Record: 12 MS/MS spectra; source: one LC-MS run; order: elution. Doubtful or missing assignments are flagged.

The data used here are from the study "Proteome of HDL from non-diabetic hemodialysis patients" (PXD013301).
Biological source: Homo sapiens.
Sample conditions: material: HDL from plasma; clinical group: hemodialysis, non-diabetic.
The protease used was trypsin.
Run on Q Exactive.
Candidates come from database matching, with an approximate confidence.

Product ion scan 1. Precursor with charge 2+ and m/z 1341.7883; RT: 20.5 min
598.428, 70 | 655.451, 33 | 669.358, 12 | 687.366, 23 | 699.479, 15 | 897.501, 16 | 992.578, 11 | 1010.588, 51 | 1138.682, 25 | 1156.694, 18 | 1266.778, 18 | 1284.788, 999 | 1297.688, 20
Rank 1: unknown

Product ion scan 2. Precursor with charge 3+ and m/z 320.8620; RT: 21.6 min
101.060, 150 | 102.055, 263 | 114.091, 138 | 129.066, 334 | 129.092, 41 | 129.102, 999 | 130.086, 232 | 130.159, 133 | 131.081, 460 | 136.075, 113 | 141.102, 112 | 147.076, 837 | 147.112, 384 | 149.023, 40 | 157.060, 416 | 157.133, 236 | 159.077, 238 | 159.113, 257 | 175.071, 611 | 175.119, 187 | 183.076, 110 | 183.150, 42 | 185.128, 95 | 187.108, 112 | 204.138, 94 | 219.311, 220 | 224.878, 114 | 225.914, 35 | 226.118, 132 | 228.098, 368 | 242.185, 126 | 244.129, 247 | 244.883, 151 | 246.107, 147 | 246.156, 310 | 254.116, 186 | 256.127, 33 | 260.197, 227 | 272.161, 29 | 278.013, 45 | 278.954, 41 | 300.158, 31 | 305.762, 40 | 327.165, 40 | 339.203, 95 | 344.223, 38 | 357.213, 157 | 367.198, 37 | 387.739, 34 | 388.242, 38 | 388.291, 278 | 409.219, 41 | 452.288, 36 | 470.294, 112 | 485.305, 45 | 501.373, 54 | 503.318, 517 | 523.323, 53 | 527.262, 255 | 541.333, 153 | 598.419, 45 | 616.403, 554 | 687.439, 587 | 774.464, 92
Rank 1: VSSALDKLK
Confidence: 0.99
Interpreted peaks: 129.102: y1-H2O | 130.086: y1-NH3 | 147.112: y1 | 159.113: a2 | 187.108: b2 | 228.098: internal SSA-H2O | 242.185: y2-H2O | 246.107: internal SSA | 256.127: b3-H2O | 260.197: y2 | 272.161: internal SAL | 300.158: internal ALD | 327.165: b4-H2O | 344.223: y6(2+) | 357.213: internal LDK | 387.739: y7(2+) | 388.291: y3 | 470.294: internal LDKL | 485.305: y4-H2O | 503.318: y4 | 616.403: y5 | 687.439: y6 | 774.464: y7

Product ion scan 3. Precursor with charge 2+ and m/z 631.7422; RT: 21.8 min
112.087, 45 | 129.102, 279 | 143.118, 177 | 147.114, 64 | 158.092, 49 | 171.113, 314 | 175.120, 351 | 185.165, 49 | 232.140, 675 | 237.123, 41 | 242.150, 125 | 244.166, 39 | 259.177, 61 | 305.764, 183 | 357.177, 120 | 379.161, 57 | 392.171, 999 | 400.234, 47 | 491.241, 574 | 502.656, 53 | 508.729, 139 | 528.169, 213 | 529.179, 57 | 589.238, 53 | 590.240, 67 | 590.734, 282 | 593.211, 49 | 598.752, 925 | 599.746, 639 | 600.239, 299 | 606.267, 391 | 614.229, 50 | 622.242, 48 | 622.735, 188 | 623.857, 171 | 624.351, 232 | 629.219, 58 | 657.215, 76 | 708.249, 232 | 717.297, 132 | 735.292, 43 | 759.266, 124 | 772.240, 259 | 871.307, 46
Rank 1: LGADM(ox)EDVC(cam)GR and an aluminium ion in place of three protons (+23.958 Da), position not fixed by the fragments
Confidence: 0.90
Interpreted peaks: 112.087: imm(R-NH3) | 143.118: a2 | 158.092: y1-NH3 | 171.113: b2 | 175.120: y1 | 232.140: y2 | 242.150: b3 | 357.177: b4 | 392.171: y3 | 491.241: y4 | 502.656: y8-NH3(2+) | 589.238: y5-NH3 | 593.211: b6-CH4SO | 606.267: y5 | 622.735: p-H2O(2+) | 629.219: a6 | 657.215: b6 | 759.266: y6 | 772.240: b7 | 871.307: b8

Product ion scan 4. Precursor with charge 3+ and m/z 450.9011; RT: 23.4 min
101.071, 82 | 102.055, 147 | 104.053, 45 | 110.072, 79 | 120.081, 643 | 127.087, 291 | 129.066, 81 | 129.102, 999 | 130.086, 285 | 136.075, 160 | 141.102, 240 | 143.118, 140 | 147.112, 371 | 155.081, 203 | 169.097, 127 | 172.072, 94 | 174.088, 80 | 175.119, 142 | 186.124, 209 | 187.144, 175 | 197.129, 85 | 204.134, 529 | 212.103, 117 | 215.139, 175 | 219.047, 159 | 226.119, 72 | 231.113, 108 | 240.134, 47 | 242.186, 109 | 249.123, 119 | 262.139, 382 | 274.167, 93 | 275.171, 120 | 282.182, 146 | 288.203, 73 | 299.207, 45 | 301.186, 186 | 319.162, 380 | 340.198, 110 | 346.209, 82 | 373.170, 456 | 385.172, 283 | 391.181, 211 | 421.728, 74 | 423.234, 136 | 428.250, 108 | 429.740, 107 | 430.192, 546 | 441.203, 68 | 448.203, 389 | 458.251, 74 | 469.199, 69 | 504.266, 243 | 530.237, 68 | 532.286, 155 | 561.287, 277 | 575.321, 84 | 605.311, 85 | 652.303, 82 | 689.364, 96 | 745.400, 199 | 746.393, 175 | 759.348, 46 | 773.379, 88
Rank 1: unassigned

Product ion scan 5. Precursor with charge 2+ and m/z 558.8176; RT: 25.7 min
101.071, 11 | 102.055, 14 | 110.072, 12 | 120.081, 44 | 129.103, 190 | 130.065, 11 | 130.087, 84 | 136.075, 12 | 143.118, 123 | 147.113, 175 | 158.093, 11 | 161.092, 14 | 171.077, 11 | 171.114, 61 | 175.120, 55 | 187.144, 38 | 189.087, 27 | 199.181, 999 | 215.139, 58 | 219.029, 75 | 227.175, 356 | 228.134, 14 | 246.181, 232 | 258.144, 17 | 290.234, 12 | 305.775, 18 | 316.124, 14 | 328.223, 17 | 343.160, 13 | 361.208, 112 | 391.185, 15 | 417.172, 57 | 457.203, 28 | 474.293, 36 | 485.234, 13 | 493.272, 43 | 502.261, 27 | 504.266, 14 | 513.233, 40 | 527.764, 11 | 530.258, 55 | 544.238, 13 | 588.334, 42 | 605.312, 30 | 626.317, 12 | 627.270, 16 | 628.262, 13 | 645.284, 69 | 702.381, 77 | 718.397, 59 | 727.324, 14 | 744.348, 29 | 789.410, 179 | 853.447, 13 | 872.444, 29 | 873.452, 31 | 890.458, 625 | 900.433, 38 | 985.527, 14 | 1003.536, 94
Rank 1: ILTSNNIDVK
Confidence: 0.99
Interpreted peaks: 129.103: y1-H2O | 130.087: y1-NH3 | 147.113: y1 | 161.092: internal TS-CO | 171.077: internal TS-H2O | 187.144: internal LT-CO | 189.087: internal TS | 199.181: a2 | 215.139: internal LT | 227.175: b2 | 228.134: internal NI | 246.181: y2 | 316.124: internal SNN | 328.223: b3 | 343.160: internal NID | 361.208: y3 | 417.172: internal TSNN | 457.203: internal NNID | 474.293: y4 | 493.272: y9-H2O(2+) | 588.334: y5 | 626.317: b6-NH3 | 702.381: y6 | 789.410: y7 | 853.447: b8-H2O | 872.444: y8-H2O | 873.452: y8-H2O isotope | 890.458: y8 | 985.527: y9-H2O | 1003.536: y9

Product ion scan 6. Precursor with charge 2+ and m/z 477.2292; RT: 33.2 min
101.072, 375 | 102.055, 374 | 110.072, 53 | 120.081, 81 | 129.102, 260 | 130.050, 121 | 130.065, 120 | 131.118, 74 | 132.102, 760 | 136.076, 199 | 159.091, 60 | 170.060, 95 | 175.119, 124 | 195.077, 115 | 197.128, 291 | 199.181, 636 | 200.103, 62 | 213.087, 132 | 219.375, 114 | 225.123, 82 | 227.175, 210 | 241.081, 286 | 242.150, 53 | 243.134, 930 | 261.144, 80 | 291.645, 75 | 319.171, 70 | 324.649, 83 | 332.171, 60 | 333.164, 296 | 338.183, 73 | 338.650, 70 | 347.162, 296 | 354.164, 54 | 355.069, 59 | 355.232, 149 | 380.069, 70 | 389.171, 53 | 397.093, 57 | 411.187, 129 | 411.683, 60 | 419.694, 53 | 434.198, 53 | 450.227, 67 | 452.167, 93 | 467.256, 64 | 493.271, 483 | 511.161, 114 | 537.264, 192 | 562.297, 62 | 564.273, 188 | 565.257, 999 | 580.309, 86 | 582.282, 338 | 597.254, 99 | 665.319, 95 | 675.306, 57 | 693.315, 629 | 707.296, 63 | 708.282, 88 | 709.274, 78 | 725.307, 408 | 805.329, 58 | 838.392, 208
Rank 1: ILQADQEL with an aluminium ion in place of three protons (+23.958 Da); the site is not settled
Confidence: 0.90
Interpreted peaks: 101.072: imm(Q) | 102.055: imm(E) | 132.102: y1 | 199.181: a2 | 227.175: b2 | 243.134: y2-H2O | 261.144: y2 | 355.232: b3 | 397.093: internal D(al)QE | 511.161: y4-NH3 | 537.264: a5 | 565.257: b5 | 665.319: a6 | 675.306: b6-H2O | 693.315: b6 | 709.274: y6-H2O | 805.329: b7-NH3

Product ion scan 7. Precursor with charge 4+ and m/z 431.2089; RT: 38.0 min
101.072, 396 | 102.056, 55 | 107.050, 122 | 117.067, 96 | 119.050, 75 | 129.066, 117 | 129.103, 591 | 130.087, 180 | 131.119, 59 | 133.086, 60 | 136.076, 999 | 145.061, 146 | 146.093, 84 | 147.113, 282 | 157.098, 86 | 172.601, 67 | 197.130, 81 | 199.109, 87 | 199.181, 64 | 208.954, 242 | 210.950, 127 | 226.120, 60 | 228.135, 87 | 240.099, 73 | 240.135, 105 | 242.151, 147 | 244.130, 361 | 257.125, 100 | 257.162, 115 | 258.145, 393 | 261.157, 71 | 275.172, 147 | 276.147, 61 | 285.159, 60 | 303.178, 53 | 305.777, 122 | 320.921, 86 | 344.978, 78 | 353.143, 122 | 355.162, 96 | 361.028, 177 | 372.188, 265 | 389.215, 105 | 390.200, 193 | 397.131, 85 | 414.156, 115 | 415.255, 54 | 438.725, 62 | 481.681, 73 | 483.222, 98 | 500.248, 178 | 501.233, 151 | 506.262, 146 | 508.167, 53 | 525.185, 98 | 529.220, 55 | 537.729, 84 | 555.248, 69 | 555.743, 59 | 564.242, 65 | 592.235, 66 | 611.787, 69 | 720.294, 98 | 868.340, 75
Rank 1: SGVQQLIQYYQDQK with an aluminium ion in place of three protons (+23.958 Da); the site is not settled
Confidence: 0.90
Interpreted peaks: 101.072: imm(Q) | 117.067: a2 | 129.103: y1-H2O | 130.087: y1-NH3 | 136.076: imm(Y) | 145.061: b2 | 147.113: y1 | 157.098: internal GV | 226.120: b3-H2O | 228.135: internal VQ | 242.151: internal QL | 244.130: b3 | 257.125: internal QQ | 257.162: y2-H2O | 258.145: y2-NH3 | 275.172: y2 | 285.159: internal GVQ | 353.143: y5(2+) | 355.162: b4-NH3 | 372.188: b4 | 397.131: y3-NH3 | 414.156: y3 | 483.222: b5-NH3 | 500.248: b5 | 525.185: y4-NH3 | 555.248: y8(2+) | 611.787: y9(2+) | 868.340: y6

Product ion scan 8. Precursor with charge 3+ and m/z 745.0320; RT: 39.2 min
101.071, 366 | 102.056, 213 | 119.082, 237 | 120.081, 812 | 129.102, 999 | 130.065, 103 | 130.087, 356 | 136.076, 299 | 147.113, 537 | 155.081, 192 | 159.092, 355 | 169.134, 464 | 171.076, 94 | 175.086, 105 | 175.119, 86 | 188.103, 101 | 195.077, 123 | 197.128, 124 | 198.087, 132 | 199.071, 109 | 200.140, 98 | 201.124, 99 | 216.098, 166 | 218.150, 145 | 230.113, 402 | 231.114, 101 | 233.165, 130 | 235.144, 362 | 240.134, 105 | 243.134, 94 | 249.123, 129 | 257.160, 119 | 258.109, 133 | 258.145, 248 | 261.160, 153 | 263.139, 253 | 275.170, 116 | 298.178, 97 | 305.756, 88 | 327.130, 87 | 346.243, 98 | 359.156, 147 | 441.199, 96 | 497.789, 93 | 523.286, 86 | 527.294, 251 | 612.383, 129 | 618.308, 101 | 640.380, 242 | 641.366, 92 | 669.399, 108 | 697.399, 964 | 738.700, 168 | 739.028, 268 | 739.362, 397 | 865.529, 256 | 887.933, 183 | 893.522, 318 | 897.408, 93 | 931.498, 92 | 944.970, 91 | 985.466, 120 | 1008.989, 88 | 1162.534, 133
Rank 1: QSELSAKMREWFSETFQK via the M+1 peak
Confidence: 0.90
Interpreted peaks: 101.071: a1 | 102.056: imm(E) | 120.081: imm(F) | 129.102: y1-H2O | 130.087: y1-NH3 | 147.113: y1 | 159.092: imm(W) | 188.103: a2 | 198.087: b2-H2O | 199.071: b2-NH3 | 216.098: b2 | 257.160: y2-H2O | 258.145: y2-NH3 | 275.170: y2 | 327.130: b3-H2O | 441.199: b4-NH3 | 523.286: y4 | 739.028: p-NH3(3+) | 739.362: y6 | 887.933: y14(2+) | 897.408: b15-NH3(2+) | 1008.989: y16(2+)

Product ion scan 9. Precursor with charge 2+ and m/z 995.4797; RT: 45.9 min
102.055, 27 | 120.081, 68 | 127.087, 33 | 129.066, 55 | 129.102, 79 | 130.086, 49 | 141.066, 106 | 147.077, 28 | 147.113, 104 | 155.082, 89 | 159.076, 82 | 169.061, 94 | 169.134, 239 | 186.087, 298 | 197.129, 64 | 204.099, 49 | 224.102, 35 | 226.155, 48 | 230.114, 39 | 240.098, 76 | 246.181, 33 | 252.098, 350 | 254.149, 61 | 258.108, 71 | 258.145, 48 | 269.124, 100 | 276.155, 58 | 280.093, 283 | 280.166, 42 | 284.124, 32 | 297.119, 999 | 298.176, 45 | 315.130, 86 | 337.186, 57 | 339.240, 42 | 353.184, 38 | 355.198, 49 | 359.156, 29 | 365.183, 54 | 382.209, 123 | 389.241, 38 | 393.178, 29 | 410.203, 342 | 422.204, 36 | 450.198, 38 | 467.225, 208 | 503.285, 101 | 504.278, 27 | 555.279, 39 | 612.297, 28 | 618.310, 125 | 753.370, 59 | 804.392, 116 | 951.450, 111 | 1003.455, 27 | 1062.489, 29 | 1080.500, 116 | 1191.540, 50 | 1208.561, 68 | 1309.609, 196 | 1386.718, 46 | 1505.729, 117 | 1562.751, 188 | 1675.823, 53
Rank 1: E(cam)QLGPVTQEFWDNLEK
Confidence: 0.70
Not ruled out: something unlisted 0.30
Interpreted peaks: 102.055: imm(E) | 120.081: imm(F) | 127.087: internal GP-CO | 129.102: y1-H2O | 130.086: y1-NH3 | 147.113: y1 | 155.082: internal GP | 159.076: a1 | 169.134: internal PV-CO | 197.129: internal PV | 230.114: internal TQ | 240.098: internal QE-H2O | 254.149: internal GPV | 258.108: internal QE | 258.145: y2-H2O | 276.155: y2 | 280.166: internal PVT-H2O | 297.119: b2-H2O | 298.176: internal PVT | 315.130: b2 | 355.198: internal GPVT | 359.156: internal TQE | 389.241: y3 | 410.203: b3-H2O | 467.225: b4-H2O | 503.285: y4 | 555.279: internal PVTQE | 618.310: y5 | 753.370: y12(2+) | 804.392: y6 | 951.450: y7 | 1062.489: y8-H2O | 1080.500: y8 | 1191.540: y9-NH3 | 1208.561: y9 | 1309.609: y10 | 1505.729: y12 | 1562.751: y13 | 1675.823: y14

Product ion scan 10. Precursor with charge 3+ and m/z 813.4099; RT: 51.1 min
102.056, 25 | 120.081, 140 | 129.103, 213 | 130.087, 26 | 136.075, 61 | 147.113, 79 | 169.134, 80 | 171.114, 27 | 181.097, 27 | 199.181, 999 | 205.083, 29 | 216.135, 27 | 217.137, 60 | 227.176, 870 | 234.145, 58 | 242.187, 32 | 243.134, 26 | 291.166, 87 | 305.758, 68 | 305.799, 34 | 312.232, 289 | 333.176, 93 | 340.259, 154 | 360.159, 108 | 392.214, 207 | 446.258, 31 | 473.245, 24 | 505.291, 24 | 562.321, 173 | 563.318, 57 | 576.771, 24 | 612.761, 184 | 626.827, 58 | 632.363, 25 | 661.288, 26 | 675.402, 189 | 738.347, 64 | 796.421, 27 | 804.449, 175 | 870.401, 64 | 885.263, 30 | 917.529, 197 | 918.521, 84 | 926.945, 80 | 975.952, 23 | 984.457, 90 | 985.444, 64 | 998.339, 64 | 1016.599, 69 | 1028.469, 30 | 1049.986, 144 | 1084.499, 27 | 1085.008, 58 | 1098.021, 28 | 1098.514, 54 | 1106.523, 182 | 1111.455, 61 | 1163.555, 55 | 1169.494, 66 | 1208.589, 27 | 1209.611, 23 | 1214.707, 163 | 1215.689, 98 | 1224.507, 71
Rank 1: ILLMDLNEEDPTVLELGITGSK, carrying a potassium ion in place of a proton (+37.956 Da) at an undetermined site
Confidence: 0.90
Interpreted peaks: 102.056: imm(E) | 129.103: y1-H2O | 130.087: y1-NH3 | 147.113: y1 | 171.114: internal LG | 199.181: a2 | 216.135: y2-H2O | 227.176: b2 | 234.145: y2 | 243.134: internal LE | 291.166: y3 | 340.259: b3 | 360.159: internal LMD | 392.214: y4 | 473.245: internal LLMD | 505.291: y5 | 562.321: y6 | 675.402: y7 | 796.421: b7-NH3 | 804.449: y8 | 870.401: y16(2+) | 917.529: y9 | 926.945: y17(2+) | 975.952: y18-NH3(2+) | 984.457: y18(2+) | 1016.599: y10 | 1049.986: y19(2+) | 1098.021: y20-NH3(2+) | 1098.514: y20-NH3(2+) isotope | 1106.523: y20(2+) | 1214.707: y12 | 1224.507: b10

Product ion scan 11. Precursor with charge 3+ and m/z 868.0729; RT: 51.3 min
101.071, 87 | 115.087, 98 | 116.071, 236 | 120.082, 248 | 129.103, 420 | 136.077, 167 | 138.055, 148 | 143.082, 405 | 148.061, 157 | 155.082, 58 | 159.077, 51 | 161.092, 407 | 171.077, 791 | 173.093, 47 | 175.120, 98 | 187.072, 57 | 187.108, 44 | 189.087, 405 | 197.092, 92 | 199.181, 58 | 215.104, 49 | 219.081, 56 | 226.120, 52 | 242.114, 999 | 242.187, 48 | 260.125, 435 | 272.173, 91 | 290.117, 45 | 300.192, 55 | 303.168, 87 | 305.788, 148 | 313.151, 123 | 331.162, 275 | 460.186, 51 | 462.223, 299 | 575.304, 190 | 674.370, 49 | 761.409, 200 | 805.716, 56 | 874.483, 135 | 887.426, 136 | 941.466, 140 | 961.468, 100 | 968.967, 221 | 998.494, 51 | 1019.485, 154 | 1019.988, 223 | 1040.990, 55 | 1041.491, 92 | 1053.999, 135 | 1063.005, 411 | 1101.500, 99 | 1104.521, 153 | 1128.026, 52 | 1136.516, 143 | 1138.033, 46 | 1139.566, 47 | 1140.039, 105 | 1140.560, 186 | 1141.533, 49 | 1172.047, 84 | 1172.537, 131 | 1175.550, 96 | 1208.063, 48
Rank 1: STAAM(ox)STYTGIFTDQVLSVLKGEE + a potassium ion in place of a proton (+37.956 Da) (site open)
Confidence: 0.90
Interpreted peaks: 101.071: imm(Q) | 115.087: internal AA-CO | 120.082: imm(F) | 136.077: imm(Y) | 143.082: internal AA | 148.061: y1 | 155.082: internal TA-H2O | 159.077: internal TG | 161.092: a2 | 171.077: b2-H2O | 173.093: internal TA | 187.072: internal GE | 187.108: internal SV | 189.087: b2 | 219.081: internal AM(ox) | 242.114: b3-H2O | 242.187: internal LK | 260.125: b3 | 290.117: internal AAM(ox) | 300.192: internal VLS | 303.168: a4 | 313.151: b4-H2O | 331.162: b4 | 460.186: b5-H2O | 462.223: y4 | 575.304: y5 | 674.370: y6 | 761.409: y7 | 874.483: y8 | 887.426: y16(2+) | 968.967: y17(2+) | 1019.485: y18(2+) | 1019.988: y18(2+) isotope | 1053.999: y19-H2O(2+) | 1063.005: y19(2+) | 1104.521: y20-CH4SO(2+) | 1128.026: y20-NH3(2+) | 1136.516: y20(2+) | 1140.039: y21-CH4SO(2+) | 1172.047: y21(2+)

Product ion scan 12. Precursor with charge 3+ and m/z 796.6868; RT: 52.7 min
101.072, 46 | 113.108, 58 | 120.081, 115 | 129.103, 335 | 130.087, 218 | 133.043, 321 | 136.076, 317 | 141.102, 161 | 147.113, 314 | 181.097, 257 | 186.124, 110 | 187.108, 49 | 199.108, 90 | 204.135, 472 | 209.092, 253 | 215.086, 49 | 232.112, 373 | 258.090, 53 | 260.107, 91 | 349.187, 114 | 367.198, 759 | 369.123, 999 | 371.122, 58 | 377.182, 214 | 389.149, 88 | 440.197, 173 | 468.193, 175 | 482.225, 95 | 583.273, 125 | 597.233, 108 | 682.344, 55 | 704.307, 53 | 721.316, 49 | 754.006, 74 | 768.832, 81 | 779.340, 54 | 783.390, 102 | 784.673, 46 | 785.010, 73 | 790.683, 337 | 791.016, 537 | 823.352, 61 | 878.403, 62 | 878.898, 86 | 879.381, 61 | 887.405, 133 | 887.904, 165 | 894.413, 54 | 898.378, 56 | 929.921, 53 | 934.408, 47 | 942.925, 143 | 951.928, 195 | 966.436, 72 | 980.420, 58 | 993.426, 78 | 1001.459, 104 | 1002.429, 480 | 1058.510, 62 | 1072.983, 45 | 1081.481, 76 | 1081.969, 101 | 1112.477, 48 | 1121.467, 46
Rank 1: EPC(cam)VESLVSQYFQTVTDYGK with a potassium ion in place of a proton (+37.956 Da) (unlocalised)
Confidence: 0.90
Interpreted peaks: 101.072: imm(Q) | 120.081: imm(F) | 129.103: y1-H2O | 130.087: y1-NH3 | 133.043: imm(C(cam)) | 136.076: imm(Y) | 147.113: y1 | 186.124: y2-H2O | 187.108: y2-NH3 | 199.108: a2 | 204.135: y2 | 209.092: b2-H2O | 232.112: internal C(cam)V-CO | 258.090: internal PC(cam) | 260.107: internal C(cam)V | 349.187: y3-H2O | 367.198: y3 | 369.123: b3-H2O | 377.182: internal FQT | 468.193: b4-H2O | 482.225: y4 | 583.273: y5 | 682.344: y6 | 783.390: y7 | 790.683: p-H2O(3+) | 791.016: p-NH3(3+) | 942.925: y16-H2O(2+) | 951.928: y16(2+) | 1001.459: y17(2+) | 1058.510: y9 | 1081.481: y18(2+)